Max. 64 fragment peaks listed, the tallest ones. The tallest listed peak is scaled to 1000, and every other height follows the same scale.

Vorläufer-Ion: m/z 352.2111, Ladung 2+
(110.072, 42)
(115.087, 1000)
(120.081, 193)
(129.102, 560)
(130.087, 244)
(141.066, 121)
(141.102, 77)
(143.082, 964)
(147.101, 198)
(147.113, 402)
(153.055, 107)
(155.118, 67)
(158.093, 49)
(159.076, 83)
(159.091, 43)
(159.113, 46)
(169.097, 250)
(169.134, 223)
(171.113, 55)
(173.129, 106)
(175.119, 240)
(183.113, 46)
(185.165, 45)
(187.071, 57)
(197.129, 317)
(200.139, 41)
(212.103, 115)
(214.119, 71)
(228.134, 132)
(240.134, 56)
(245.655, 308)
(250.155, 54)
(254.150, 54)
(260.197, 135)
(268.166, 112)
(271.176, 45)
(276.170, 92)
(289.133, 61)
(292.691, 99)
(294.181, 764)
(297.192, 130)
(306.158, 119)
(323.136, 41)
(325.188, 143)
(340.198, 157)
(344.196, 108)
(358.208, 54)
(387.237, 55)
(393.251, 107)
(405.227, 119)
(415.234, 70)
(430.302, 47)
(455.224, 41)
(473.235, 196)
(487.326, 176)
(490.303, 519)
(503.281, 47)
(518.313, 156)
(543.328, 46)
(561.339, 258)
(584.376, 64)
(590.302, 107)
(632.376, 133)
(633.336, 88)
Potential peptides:
1. AAAPVFK	99%
Formula: C34H54N8O8 | Monoisotopic mass: 702.4065 Da | Precursor mass error: +1.7 ppm | Share of listed intensity explained: 64% | Bond coverage: 6 of 6 | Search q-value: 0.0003 | Protein match: Cilia- and flagella-associated protein 100 (FAP100, A8I4E9) | Species: Chlamydomonas reinhardtii | Neutral mass: 702.408 Da | Stretches of unproven order: none
Matched peaks:
(110.072, 42) [none]
(115.087, 1000) [a2]
(120.081, 193) [imm. F]
(129.102, 560) [y1-H2O]
(130.087, 244) [y1-NH3]
(141.066, 121) [none]
(141.102, 77) [internal AP-CO]
(143.082, 964) [b2]
(147.101, 198) [none]
(147.113, 402) [y1]
(153.055, 107) [none]
(155.118, 67) [none]
(158.093, 49) [none]
(159.076, 83) [none]
(159.091, 43) [none]
(159.113, 46) [none]
(169.097, 250) [internal AP]
(169.134, 223) [internal PV-CO]
(171.113, 55) [none]
(173.129, 106) [none]
(175.119, 240) [none]
(183.113, 46) [none]
(185.165, 45) [none]
(187.071, 57) [none]
(197.129, 317) [internal PV]
(200.139, 41) [none]
(212.103, 115) [none]
(214.119, 71) [b3]
(228.134, 132) [none]
(240.134, 56) [internal AAP]
(245.655, 308) [y4++]
(250.155, 54) [none]
(254.150, 54) [none]
(260.197, 135) [none]
(268.166, 112) [internal APV]
(271.176, 45) [none]
(276.170, 92) [y2-H2O]
(289.133, 61) [none]
(292.691, 99) [none]
(294.181, 764) [y2]
(297.192, 130) [none]
(306.158, 119) [none]
(323.136, 41) [none]
(325.188, 143) [none]
(340.198, 157) [none]
(344.196, 108) [internal PVF]
(358.208, 54) [none]
(387.237, 55) [none]
(393.251, 107) [y3]
(405.227, 119) [none]
(415.234, 70) [internal APVF]
(430.302, 47) [none]
(455.224, 41) [none]
(473.235, 196) [none]
(487.326, 176) [none]
(490.303, 519) [y4]
(503.281, 47) [none]
(518.313, 156) [none]
(543.328, 46) [none]
(561.339, 258) [y5]
(584.376, 64) [none]
(590.302, 107) [none]
(632.376, 133) [y6]
(633.336, 88) [none]
Likely co-fragmented peptide: KAASDPGGLLK (3+, m/z 352.87): b2 200.139, y2 260.197, b3 271.176, b4 358.208, y4 430.302, b5 473.235, y5 487.326, y6 584.376

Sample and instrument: The sample was prepared from Chlamydomonas reinhardtii. Experimental condition: strain: 21gr (CC-1690, mt+); genotype: wild type; material: cilia. Proteins were cut into peptides with trypsin. The instrument in this experiment was Q Exactive HF; ions were fragmented by HCD.